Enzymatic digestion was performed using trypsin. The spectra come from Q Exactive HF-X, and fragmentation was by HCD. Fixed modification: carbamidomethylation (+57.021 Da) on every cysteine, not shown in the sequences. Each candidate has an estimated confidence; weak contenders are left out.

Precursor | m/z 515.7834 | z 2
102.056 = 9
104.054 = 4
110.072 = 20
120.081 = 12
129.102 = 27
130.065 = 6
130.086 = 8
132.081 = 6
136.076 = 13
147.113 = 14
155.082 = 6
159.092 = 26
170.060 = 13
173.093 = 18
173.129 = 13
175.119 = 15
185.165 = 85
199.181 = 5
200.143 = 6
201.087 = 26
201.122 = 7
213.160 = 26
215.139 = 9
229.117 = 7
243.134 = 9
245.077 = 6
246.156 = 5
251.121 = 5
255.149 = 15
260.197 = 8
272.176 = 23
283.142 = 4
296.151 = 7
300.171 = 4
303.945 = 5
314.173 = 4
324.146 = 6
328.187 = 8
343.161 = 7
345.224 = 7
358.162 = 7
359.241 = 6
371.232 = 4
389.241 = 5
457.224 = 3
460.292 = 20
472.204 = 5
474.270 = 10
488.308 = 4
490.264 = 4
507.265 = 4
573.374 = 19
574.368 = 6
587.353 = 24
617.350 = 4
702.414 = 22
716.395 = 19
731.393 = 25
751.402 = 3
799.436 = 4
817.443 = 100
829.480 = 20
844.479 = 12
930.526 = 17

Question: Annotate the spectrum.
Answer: imm. E 102.056 | y1-H2O 129.102 | y1-NH3 130.086 | y1 147.113 | imm. W 159.092 | y2 260.197 | a2 272.176 | b2 300.171 | y3-H2O 371.232 | y3 389.241 | y4 488.308 | p-NH3^2 507.265 | y5 617.350 | y6 731.393 | y7 844.479

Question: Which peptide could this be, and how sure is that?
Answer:
1. WLNEVELK (near certain, 99%)
Looks chimeric with: VLDELTLAR [z=2] - y1 175.119 | b2 213.160 | y2 246.156 | b3 328.187 | y3 359.241 | y4 460.292 | y5 573.374 | y6 702.414 | y7 817.443 | y8 930.526